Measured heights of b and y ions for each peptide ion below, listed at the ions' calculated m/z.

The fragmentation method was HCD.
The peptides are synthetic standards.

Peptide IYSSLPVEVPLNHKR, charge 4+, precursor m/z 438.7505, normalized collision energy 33
m=175.119 i=163 y1
m=220.640 i=19 y3²⁺
m=255.489 i=26 y6³⁺
m=277.155 i=182 b2
m=277.662 i=32 y4²⁺
m=303.214 i=74 y2
m=334.204 i=51 y5²⁺
m=364.187 i=37 b3
m=382.730 i=999 y6²⁺
m=396.900 i=102 y10³⁺
m=432.264 i=141 y7²⁺
m=440.273 i=114 y3
m=451.219 i=66 b4
m=496.785 i=75 y8²⁺
m=554.316 i=297 y4
m=564.303 i=83 b5
m=594.846 i=54 y10²⁺
m=661.356 i=16 b6
m=667.400 i=178 y5
m=764.453 i=797 y6
m=863.521 i=83 y7
m=992.564 i=112 y8
m=1091.632 i=22 y9
m=1188.685 i=5 y10

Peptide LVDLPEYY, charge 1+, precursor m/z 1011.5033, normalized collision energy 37
m=182.081 i=191 y1
m=213.160 i=406 b2
m=328.187 i=999 b3
m=345.145 i=385 y2
m=441.271 i=11 b4
m=474.187 i=9 y3
m=538.324 i=6 b5
m=571.240 i=90 y4
m=667.366 i=2 b6
m=684.324 i=2 y5

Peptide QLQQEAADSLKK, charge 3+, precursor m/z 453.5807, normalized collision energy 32
m=147.113 i=349 y1
m=238.166 i=157 y4²⁺
m=242.150 i=208 b2
m=275.208 i=422 y2
m=295.679 i=106 y5²⁺
m=331.198 i=244 y6²⁺
m=366.716 i=242 y7²⁺
m=370.208 i=225 b3
m=388.292 i=145 y3
m=431.237 i=59 y8²⁺
m=475.324 i=629 y4
m=495.267 i=28 y9²⁺
m=498.267 i=206 b4
m=559.296 i=29 y10²⁺
m=590.351 i=877 y5
m=606.815 i=15 b11²⁺
m=615.838 i=12 y11²⁺
m=627.310 i=170 b5
m=661.388 i=999 y6
m=698.347 i=38 b6
m=732.425 i=604 y7
m=861.468 i=172 y8
m=989.526 i=42 y9